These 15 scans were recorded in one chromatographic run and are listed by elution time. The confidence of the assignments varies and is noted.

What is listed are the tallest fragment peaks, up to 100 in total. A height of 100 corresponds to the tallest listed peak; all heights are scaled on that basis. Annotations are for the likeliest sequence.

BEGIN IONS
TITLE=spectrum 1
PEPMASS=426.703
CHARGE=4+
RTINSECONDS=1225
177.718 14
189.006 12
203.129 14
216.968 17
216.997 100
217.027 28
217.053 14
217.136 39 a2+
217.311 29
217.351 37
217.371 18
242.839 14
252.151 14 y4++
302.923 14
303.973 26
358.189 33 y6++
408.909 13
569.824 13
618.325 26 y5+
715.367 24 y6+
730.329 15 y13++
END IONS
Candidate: MLGGEEEKDPDAERK
Confidence in the match: 0.90
PTMs: none | Cleavages seen: 4 of 14 | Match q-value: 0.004 | Species: Danio rerio

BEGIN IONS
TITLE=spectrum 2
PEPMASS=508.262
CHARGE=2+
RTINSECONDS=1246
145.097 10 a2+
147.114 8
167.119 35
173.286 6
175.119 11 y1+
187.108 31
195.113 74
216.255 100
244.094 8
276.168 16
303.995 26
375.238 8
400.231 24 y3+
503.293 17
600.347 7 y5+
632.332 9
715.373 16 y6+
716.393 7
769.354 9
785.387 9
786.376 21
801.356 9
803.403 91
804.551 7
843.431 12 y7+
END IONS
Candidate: ATQDSLPQR
Confidence in the match: 0.90
PTMs: none | Cleavages seen: 5 of 8 | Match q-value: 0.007 | Species: Danio rerio

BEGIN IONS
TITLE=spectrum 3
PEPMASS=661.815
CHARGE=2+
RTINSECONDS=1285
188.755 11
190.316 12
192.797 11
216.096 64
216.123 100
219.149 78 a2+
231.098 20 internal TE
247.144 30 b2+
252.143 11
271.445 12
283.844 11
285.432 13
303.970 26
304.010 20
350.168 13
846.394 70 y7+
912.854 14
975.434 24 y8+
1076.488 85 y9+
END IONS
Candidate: VFTEGEQEQQK
Confidence in the match: 0.90
PTMs: none | Cleavages seen: 3 of 10 | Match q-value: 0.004 | Species: Danio rerio

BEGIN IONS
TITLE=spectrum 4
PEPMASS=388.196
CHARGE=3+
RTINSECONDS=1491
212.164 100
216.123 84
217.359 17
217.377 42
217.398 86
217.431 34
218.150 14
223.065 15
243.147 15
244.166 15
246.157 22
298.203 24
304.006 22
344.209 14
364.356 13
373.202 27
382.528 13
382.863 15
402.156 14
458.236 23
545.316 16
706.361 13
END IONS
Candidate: none found

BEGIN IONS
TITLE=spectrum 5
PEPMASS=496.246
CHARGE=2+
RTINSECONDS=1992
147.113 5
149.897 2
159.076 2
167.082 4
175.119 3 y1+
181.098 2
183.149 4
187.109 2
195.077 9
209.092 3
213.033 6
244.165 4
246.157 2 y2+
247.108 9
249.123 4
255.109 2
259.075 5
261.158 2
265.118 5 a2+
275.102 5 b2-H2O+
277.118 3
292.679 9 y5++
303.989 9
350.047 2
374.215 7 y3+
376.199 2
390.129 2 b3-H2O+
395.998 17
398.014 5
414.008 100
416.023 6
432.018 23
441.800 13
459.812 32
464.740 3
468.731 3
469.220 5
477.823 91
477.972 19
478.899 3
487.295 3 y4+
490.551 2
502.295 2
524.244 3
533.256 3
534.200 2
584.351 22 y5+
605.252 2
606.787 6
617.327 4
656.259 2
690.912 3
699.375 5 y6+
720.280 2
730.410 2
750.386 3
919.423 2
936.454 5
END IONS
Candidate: EYDPIQAR
Confidence in the match: 0.85
PTMs: none | Cleavages seen: 6 of 7 | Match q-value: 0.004 | Species: Danio rerio

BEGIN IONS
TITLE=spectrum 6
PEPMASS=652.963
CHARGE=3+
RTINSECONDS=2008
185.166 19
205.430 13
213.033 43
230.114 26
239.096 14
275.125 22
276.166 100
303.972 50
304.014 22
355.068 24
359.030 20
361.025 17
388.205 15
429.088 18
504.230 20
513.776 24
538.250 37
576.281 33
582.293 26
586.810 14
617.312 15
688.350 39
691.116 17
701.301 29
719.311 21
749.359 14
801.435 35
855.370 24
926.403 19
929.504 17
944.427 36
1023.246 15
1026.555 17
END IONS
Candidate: unidentified

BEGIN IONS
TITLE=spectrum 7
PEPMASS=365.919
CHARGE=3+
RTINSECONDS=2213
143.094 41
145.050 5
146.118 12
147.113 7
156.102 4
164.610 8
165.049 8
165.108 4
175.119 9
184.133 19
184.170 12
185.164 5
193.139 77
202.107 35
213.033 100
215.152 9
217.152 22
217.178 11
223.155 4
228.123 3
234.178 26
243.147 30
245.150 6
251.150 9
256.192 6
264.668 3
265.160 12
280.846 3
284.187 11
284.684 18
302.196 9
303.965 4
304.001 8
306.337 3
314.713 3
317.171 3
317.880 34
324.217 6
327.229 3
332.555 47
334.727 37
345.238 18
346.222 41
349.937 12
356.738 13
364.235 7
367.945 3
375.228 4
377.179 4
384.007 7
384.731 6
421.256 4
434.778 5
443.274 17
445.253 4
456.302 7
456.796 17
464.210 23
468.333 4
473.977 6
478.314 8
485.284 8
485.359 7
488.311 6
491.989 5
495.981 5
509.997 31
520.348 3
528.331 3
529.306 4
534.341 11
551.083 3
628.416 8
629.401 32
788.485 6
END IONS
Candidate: unknown

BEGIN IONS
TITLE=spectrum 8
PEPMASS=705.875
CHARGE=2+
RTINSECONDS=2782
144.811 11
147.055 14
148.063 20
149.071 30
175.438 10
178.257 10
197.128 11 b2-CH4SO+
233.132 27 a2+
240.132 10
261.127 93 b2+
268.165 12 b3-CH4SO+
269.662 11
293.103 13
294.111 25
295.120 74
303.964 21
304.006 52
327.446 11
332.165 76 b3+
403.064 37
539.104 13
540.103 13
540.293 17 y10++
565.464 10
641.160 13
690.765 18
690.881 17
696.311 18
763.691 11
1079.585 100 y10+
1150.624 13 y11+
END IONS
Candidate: M(ox)LAPASALNIHEK
Confidence in the match: 0.60

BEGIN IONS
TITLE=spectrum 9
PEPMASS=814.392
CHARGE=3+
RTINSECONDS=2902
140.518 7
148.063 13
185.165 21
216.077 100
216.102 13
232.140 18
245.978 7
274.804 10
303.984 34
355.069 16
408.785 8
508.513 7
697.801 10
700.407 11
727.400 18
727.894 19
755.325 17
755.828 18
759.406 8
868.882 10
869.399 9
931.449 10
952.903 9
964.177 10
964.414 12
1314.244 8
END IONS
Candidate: not identified

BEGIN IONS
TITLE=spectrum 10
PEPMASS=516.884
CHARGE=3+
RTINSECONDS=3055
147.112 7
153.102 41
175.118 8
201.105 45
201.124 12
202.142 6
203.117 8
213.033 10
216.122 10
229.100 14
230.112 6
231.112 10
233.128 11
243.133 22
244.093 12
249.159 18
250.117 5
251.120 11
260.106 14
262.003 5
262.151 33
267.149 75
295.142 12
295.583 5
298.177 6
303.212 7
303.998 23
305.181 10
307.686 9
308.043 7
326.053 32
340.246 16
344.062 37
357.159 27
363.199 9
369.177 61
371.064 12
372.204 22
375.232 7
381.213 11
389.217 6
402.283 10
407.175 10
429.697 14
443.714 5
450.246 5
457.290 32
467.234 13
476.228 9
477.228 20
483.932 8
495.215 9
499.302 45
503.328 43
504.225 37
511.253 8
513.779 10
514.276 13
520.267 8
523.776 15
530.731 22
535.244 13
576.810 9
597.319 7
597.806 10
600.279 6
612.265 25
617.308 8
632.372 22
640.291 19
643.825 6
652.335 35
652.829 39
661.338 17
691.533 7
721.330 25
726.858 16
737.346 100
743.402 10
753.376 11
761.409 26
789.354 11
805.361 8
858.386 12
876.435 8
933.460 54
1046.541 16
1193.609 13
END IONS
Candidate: unidentified

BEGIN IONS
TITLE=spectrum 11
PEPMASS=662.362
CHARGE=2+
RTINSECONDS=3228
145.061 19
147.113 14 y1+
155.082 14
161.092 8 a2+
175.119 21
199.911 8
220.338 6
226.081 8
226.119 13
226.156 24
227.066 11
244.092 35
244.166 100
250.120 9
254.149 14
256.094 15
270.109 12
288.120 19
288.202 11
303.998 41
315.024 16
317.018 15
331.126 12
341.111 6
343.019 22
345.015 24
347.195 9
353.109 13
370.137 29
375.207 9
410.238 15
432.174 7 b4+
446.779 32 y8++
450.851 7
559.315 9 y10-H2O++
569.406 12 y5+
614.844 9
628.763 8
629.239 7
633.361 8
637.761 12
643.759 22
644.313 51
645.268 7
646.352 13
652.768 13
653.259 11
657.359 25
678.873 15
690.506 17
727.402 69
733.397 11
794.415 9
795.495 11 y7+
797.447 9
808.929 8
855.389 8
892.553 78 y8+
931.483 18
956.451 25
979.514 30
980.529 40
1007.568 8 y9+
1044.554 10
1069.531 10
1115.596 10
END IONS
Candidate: TSQDPPEPIVLK
Confidence in the match: 0.75

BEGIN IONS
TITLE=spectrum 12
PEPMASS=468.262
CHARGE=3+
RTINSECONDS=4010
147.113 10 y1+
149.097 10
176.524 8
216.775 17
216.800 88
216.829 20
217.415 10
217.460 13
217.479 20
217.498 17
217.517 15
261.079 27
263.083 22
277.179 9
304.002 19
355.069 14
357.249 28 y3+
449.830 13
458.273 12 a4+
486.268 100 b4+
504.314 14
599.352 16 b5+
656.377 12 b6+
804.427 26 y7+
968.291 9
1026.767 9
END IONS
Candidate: RSLEIGQDFPLK
Confidence in the match: 0.98
PTMs: none | Cleavages seen: 5 of 11 | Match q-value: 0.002 | Species: Danio rerio

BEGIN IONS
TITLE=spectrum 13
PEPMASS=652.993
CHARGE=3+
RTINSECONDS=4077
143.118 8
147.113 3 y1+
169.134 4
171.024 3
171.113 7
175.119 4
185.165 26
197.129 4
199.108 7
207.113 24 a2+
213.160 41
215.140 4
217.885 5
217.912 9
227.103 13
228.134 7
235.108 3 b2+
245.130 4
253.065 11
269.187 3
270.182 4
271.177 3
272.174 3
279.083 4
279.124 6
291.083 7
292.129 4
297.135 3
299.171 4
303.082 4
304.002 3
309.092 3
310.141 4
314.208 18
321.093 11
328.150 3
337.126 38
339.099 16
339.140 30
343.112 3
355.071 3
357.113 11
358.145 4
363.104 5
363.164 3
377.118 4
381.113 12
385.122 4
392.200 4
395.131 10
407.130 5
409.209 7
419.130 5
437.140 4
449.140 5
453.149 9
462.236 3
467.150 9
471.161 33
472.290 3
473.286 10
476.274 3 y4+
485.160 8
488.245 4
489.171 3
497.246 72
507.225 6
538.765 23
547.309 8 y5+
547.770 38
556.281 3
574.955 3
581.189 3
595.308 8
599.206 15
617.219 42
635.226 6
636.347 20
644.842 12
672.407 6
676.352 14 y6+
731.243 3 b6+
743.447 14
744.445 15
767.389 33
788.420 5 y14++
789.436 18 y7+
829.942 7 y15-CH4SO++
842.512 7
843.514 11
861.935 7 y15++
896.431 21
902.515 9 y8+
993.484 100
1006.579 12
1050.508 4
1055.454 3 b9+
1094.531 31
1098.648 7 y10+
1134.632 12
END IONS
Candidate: SFM(ox)M(ox)SDKPVLLEASLEK
Confidence in the match: 0.90
PTMs: oxidation on M3 and oxidation on M4 | Cleavages seen: 10 of 16 | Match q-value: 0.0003 | Species: Danio rerio
Probable co-eluting peptide: VLTPEMYANLR [z=2] - y1+ 175.119, b2+ 213.160, b3+ 314.208, y4+ 473.286, y5+ 636.347, y6+ 767.389, y7+ 896.431, y8+ 993.484, y9+ 1094.531

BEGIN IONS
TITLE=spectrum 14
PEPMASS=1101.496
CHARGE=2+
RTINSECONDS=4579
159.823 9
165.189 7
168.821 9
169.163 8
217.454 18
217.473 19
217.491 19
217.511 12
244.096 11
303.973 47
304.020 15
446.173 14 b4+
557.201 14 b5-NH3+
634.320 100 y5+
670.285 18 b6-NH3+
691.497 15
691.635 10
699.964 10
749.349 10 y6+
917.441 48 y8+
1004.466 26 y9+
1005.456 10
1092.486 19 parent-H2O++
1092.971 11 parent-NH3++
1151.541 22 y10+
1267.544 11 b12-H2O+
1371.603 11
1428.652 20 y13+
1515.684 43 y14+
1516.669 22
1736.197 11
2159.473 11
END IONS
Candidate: QAMDQISGGYFSPADPDQFK
Confidence in the match: 0.90
PTMs: none | Cleavages seen: 8 of 19 | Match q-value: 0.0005 | Species: Danio rerio

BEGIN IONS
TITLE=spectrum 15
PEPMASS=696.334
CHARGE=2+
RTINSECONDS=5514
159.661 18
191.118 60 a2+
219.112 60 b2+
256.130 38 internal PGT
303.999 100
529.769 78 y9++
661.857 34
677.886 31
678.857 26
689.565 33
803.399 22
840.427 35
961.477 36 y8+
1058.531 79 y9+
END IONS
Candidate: AFDPGTSFQFFK
Confidence in the match: 0.90
PTMs: none | Cleavages seen: 3 of 11 | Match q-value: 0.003 | Species: Danio rerio

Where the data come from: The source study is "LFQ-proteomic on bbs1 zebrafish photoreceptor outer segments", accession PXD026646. The analysed material came from Danio rerio. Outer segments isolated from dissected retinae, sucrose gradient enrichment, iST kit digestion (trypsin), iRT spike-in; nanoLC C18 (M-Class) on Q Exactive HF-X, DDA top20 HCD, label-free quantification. Recorded for this sample: material: photoreceptor outer segments (retina); genotype: wild type sibling; time: adult, 5 months; extract: sucrose gradient enriched outer segments. The proteins underwent trypsin digestion. Method used for fragmentation: HCD.